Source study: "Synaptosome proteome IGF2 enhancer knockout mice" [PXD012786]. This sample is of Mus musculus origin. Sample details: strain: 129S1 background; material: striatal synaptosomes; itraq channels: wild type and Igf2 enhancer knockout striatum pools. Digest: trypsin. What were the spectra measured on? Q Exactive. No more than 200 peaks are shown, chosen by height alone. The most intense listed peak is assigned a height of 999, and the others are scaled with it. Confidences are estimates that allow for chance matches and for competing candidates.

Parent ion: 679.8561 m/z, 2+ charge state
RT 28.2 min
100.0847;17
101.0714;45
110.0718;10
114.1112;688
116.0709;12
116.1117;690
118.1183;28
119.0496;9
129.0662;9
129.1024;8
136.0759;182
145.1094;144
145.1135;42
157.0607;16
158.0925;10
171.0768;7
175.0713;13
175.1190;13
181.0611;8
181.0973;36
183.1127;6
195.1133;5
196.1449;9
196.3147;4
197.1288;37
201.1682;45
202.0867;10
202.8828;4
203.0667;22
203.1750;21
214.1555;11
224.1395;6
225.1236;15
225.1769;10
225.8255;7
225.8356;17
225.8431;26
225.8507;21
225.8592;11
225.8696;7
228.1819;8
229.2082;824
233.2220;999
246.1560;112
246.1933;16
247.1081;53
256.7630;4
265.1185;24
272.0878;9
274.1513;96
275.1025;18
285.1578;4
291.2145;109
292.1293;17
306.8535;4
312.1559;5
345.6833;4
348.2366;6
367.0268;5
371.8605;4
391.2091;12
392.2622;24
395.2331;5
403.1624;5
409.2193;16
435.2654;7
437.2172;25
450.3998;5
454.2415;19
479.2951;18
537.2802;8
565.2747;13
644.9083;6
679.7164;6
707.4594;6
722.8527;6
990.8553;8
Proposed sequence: [+144.1021]-EYQLSDSTK[+144.1021]
Confidence: almost certain
Monoisotopic mass: 1357.6969 Da; Error: +0.6 ppm; Explained intensity: 45%; Backbone bonds with an ion: 6 of 8; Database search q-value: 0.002; Protein match: Guanine nucleotide-binding protein G(q) subunit alpha (Gnaq, P21279); Measured neutral mass: 1357.698 Da; Order not fixed by the main ion series: L4-D6
Fragment matches: 116.1117 -> reporter, 114.1112 -> reporter, 136.0759 -> imm Y, 145.1094 -> whole tag, 246.1560 -> a1, 291.2145 -> y1, 274.1513 -> b1, 101.0714 -> imm Q, 437.2172 -> b2, 392.2622 -> y2, 479.2951 -> y3, 409.2193 -> a2, 565.2747 -> b3, 537.2802 -> a3